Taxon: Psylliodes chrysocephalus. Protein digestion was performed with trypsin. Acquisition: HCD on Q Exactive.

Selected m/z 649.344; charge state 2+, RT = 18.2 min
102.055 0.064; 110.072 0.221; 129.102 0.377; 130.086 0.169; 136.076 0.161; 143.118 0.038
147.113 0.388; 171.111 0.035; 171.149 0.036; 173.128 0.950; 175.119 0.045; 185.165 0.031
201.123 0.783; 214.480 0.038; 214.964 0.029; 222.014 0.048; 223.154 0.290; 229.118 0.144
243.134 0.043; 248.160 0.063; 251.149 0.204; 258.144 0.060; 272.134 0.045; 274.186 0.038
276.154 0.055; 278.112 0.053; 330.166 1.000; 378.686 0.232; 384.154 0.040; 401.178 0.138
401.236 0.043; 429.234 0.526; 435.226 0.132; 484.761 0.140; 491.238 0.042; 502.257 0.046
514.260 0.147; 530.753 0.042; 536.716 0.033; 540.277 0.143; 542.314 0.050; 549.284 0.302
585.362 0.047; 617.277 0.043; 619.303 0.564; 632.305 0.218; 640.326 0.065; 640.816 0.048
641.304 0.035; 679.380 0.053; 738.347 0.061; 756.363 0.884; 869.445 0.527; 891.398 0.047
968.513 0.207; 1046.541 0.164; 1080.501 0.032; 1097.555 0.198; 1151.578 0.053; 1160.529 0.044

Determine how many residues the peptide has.
It contains 12 residues.

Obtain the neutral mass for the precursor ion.
With 1.00728 as the proton mass, (m/z − 1.00728) × 2 = 1296.673 Da.

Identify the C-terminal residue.
K, that is, lysine.

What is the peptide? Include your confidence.
SLEVIHGANTEK
Confidence in the match: 0.99

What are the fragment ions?
E immonium 102.055; H immonium 110.072; y1-H2O 129.102; y1-NH3 130.086; y1 147.113; a2 173.128; b2 201.123; int. IH-CO 223.154; int. EV 229.118; int. LE 243.134; int. IH 251.149; y2-H2O 258.144; y2 276.154; b3 330.166; y7++ 378.686; a4 401.236; b4 429.234; y8++ 435.226; y9++ 484.761; y10-H2O++ 540.277; b5 542.314; y10++ 549.284; y6 619.303; precursor-H2O++ 640.326; b6 679.380; y7-H2O 738.347; y7 756.363; y8 869.445; y9 968.513; y10 1097.555; b11 1151.578

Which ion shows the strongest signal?
m/z 330.166 corresponds to b3, i.e. the first 3 residues (SLE), charge 1+.